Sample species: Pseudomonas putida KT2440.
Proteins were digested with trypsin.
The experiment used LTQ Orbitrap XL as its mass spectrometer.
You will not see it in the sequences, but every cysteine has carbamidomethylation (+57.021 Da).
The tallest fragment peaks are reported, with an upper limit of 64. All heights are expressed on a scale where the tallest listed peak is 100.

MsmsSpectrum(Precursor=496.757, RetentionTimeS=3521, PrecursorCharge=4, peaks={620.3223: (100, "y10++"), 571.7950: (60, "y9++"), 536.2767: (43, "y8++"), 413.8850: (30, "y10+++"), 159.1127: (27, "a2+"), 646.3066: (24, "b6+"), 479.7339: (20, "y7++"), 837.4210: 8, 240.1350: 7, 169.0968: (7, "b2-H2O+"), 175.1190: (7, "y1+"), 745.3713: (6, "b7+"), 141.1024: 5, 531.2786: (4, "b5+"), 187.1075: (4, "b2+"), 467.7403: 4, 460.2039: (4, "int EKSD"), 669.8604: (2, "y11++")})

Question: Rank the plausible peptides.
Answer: SVEKSDVPALQNCPQRR
Estimated probability: 0.99

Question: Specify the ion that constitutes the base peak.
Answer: What appears at m/z 620.3223 is y10++, namely the last 10 residues (PALQNCPQRR), charge 2+.